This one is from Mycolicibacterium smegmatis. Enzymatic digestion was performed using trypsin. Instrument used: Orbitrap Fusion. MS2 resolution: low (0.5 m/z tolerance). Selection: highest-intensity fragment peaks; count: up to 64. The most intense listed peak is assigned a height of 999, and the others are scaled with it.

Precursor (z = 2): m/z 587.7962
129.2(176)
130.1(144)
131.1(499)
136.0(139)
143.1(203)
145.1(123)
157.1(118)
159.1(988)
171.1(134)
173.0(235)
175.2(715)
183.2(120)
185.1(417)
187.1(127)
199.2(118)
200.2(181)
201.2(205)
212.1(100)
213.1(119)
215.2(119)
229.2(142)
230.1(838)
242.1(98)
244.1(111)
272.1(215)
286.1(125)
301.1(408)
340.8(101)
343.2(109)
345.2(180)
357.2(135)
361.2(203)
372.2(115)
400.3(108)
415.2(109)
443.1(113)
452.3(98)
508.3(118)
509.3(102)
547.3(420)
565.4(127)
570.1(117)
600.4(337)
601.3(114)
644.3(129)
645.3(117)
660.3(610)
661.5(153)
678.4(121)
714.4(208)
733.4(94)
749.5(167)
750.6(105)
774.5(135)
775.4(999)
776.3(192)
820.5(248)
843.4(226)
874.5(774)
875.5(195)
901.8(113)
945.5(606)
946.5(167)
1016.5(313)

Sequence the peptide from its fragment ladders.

A neutral mass of 1173.578 Da follows from the precursor at m/z 587.7962 with charge 2+.

The y-ion series, read from the C-terminus, with a start of 19.018 (water plus a proton):
y1 175.2: +156.2 = R
y? 361.2: +186.0 = possibly W, or A + D, or E + G, or S + V
y? 547.3: +186.1 = W
y? 660.3: +113.0 = L/I
y? 775.4: +115.1 = D
y? 874.5: +99.1 = V
y? 945.5: +71.0 = A
y? 1016.5: +71.0 = A
Mass difference, last y ion to MH+: 158.1 = possibly A + S, or G + T

Starting from a proton (1.007), the b series reads from the N-terminus:
b? 230.1: +229.1 = possibly D + N, or K/Q + T
b? 301.1: +71.0 = A
b? 400.3: +99.2 = V

The steps fix <gap 158.1>AAVDLW<gap 186.0>R, where a mass stands for residues that they leave open. Each L may be isoleucine.

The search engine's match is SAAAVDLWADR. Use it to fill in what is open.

SA accounts for the 158.1 gap (calc. 158.069).
AD accounts for the 186.0 gap (calc. 186.064).
Whole peptide: calculated 1173.578 Da, measured 1173.578.

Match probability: 99%
Explained peaks: 775.4 -> y6, 230.1 -> b3, 874.5 -> y7, 175.2 -> y1, 660.3 -> y5, 945.5 -> y8, 131.1 -> a2, 547.3 -> y4, 301.1 -> b4, 1016.5 -> y9, 272.1 -> y2-H2O, 361.2 -> y3, 875.5 -> y7 isotope, 776.3 -> y6 isotope, 946.5 -> y8 isotope, 661.5 -> y5 isotope, 157.1 -> y1-H2O, 372.2 -> a5, 343.2 -> y3-H2O, 400.3 -> b5, 212.1 -> b3-H2O